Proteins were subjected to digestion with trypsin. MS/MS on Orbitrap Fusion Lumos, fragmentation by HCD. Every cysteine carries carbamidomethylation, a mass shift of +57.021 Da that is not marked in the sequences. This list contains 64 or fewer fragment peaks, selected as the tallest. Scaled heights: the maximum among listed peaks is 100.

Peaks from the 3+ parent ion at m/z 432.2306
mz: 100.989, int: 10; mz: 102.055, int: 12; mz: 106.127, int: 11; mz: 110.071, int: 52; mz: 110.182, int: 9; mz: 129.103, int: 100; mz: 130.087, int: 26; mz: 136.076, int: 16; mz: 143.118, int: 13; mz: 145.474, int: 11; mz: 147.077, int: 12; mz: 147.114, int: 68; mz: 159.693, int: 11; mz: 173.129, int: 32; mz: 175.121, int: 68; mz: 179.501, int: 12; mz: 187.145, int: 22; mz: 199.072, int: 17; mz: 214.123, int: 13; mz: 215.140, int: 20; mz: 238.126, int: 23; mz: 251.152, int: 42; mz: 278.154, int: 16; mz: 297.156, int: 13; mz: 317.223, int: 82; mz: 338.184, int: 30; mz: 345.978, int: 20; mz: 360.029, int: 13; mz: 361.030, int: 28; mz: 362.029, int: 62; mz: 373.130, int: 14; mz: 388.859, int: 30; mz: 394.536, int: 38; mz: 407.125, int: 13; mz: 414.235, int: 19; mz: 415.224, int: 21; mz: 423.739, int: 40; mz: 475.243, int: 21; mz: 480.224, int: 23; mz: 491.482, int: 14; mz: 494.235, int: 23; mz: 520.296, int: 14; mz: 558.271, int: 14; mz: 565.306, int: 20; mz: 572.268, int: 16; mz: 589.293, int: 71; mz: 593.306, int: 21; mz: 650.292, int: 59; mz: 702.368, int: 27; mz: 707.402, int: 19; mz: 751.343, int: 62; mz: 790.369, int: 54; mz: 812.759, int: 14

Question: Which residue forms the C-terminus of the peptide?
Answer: R (arginine).

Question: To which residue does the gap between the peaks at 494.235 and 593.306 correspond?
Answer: Gap 99.071: valine (V), residue mass 99.068.

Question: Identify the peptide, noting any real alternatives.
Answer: LHENVINHYR (prob. 99%)

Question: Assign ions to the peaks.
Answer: 589.293 y4, 175.121 y1, 110.071 H immonium, 251.152 b2, 394.536 y9^3, 338.184 y2, 702.368 y5, 494.235 b4, 480.224 int. HENV, 238.126 y3^2, 475.243 y3, 593.306 b5, 572.268 y4-NH3, 136.076 Y immonium, 297.156 b5^2, 102.055 E immonium